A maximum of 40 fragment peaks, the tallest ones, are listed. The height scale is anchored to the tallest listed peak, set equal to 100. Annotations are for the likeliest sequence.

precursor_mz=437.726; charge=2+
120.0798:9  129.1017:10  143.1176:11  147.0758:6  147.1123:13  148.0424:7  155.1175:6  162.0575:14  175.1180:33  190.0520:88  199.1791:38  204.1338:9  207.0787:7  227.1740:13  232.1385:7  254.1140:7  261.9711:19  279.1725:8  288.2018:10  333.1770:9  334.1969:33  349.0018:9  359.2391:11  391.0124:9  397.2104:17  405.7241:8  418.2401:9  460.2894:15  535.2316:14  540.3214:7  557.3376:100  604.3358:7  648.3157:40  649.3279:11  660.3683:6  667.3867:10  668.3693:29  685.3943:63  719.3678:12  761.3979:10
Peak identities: 175.1180 y1 +R | 288.2018 y2 +I | 359.2391 y3 +A | 460.2894 y4 +T | 557.3376 y5 +P | 279.1725 y5^2+ | 685.3943 y6 +Q | 190.0520 b1 +(+42.01)-M(+15.99) | 667.3867 y6-H2O | 668.3693 y6-NH3 | 334.1969 y6-H2O^2+ | 254.1140 b2-CH4SO | 162.0575 a1 | 405.7241 prec-CH4SO^2+
Putative peptide: (+42.01)-M(+15.99)QPTAIR (high, 99%)
PTMs: acetylation on the N-terminus and oxidation on M1
Formula: C36H63N11O12S
Calculated mass: 873.4378 Da
Matched intensity: 58%
Bonds covered: 6 of 6
Neutral mass: 873.437 Da
Stretches of unproven order: none

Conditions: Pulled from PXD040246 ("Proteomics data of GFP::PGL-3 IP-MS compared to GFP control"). Organism(s): Caenorhabditis elegans. The sample: material: embryos; treatment: heat stress (26 °C); extract: GFP-Trap immunoprecipitation. Peptides were generated by digestion with trypsin. The fragmentation method was HCD, and the measurements were made on Orbitrap Exploris 480.